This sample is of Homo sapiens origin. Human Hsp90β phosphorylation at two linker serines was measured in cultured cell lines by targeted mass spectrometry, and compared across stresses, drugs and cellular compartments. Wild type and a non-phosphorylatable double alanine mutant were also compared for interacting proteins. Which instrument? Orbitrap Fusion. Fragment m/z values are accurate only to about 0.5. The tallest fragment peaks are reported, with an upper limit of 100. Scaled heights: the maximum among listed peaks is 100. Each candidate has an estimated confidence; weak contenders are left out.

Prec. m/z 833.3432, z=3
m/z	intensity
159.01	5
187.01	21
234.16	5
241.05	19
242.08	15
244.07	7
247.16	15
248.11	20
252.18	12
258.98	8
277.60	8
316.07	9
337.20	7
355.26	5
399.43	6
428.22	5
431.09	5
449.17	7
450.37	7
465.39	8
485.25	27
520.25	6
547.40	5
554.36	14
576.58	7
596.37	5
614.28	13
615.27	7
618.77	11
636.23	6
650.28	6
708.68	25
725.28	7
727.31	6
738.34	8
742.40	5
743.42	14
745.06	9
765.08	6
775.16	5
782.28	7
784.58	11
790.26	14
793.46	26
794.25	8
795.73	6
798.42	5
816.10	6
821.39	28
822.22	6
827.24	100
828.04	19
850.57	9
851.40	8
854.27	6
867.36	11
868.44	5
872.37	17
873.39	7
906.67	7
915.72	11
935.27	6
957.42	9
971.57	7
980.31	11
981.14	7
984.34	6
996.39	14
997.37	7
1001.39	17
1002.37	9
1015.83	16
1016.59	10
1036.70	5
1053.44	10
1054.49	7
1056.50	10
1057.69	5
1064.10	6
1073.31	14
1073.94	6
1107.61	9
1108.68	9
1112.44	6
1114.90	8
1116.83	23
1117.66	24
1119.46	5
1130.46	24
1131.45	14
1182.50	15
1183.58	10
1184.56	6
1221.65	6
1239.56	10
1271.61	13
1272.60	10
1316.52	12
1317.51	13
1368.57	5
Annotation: 337.20 b3, 428.22 y4, 465.39 b4, 485.25 y5, 596.37 y6-H2O, 614.28 y6, 725.28 y7-H2O, 738.34 b7, 743.42 y7, 827.24 precursor-H2O^3, 854.27 y8-H2O, 867.36 b8, 868.44 b8 iso1, 872.37 y8, 873.39 y8 iso1, 984.34 y9-NH3, 996.39 b9, 997.37 b9 iso1, 1001.39 y9, 1002.37 y9 iso1, 1053.44 b10, 1054.49 b10 iso1, 1112.44 y10-H2O, 1130.46 y10, 1131.45 y10 iso1, 1182.50 b11, 1183.58 b11 iso1, 1239.56 b12, 1316.52 y12, 1368.57 b13
Peptide: K[Label:13C(6)15N(2)]AEQGSEEEGEGEEEEEEGGESK[Label:13C(6)15N(2)] 99%
Cleavages seen: 15 of 22
Source protein: ATP-binding cassette sub-family F member 1 (ABCF1, Q8NE71)
Species: Homo sapiens